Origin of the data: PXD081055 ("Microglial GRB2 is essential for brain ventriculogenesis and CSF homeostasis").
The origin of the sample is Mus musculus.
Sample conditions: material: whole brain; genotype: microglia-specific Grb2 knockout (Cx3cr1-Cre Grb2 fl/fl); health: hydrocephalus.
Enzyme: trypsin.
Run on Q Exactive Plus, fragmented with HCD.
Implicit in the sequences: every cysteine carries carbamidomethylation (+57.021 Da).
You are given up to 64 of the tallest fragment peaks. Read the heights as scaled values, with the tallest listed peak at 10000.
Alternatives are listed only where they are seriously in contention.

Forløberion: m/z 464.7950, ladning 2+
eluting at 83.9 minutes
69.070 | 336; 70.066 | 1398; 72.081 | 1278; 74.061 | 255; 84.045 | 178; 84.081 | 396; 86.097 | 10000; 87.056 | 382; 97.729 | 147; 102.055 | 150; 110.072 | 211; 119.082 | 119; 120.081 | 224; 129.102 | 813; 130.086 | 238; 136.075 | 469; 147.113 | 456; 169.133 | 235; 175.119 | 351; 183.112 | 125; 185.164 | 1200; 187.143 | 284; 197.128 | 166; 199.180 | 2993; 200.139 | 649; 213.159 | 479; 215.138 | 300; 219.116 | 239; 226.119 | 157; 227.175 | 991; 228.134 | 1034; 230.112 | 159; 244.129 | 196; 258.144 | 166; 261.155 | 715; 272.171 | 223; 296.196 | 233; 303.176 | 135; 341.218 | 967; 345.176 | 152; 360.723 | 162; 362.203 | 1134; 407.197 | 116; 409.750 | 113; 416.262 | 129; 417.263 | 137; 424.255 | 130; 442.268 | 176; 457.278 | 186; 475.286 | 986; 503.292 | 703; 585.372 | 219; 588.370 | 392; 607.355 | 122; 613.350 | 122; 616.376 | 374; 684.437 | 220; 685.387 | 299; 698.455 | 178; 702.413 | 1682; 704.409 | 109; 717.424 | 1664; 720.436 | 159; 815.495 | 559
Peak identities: 74.06 [Imm-T], 84.08 [Imm-K-NH3], 86.10 [Imm-L/I], 87.06 [Imm-N], 129.10 [y1-H2O], 130.09 [y1-NH3], 147.11 [y1], 187.14 [int. LT-CO], 197.13 [int. LT-H2O], 199.18 [a2], 200.14 [int. LN-CO], 215.14 [int. LT], 227.18 [b2], 228.13 [int. LN], 244.13 [y2-NH3], 261.16 [y2], 341.22 [b3], 345.18 [y3-NH3], 362.20 [y3], 442.27 [int. NILT], 457.28 [y4-H2O], 475.29 [y4], 588.37 [y5], 685.39 [y6-NH3], 702.41 [y6], 815.50 [y7]
Best candidate: ILNILTNK - very high
Modifications: none
Calculated mass: 927.5753 Da
Mass error: +0.1 ppm
Backbone bonds with an ion: 7 of 7
Organism: Mus musculus